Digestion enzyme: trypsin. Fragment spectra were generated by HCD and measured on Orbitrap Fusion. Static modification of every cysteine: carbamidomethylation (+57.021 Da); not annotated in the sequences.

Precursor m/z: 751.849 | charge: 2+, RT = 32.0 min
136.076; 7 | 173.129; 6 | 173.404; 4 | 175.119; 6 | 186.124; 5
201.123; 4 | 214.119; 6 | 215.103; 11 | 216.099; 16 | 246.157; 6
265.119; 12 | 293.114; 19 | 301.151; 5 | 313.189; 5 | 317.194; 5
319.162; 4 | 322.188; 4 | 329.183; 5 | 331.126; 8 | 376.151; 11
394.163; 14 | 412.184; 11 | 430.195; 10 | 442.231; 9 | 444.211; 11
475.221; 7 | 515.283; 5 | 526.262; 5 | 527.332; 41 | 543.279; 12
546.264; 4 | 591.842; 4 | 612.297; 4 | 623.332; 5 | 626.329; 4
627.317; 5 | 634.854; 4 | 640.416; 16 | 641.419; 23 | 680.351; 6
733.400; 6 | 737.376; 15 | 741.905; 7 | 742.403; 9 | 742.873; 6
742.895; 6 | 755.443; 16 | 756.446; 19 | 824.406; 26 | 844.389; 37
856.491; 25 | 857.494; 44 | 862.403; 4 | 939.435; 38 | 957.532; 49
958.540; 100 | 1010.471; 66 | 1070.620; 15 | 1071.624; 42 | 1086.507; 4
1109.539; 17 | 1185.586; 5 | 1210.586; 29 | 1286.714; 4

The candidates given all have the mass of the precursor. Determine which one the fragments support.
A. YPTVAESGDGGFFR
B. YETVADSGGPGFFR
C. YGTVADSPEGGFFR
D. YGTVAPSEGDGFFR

B - YETVADSGGPGFFR. A count of matched b and y ions gives 2 for A, 12 for B, 2 for C and 3 for D.

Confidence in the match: very strong
Matched peaks: 136.076 is Y immonium; 175.119 is y1; 265.119 is a2; 293.114 is b2; 322.188 is y2; 331.126 is internal ADSG; 376.151 is b3-18; 394.163 is b3; 475.221 is b4-18; 623.332 is y5; 680.351 is y6; 737.376 is y7; 824.406 is y8; 939.435 is y9; 1010.471 is y10; 1109.539 is y11; 1210.586 is y12
Likely co-fragmented peptide: VDSQLTTDIPLAAR, 2+, precursor 750.41. Ions: 215.103 is b2; 246.157 is y2; 317.194 is y3; 430.195 is b4; 527.332 is y5; 543.279 is b5; 640.416 is y6; 755.443 is y7; 856.491 is y8; 957.532 is y9; 1070.620 is y10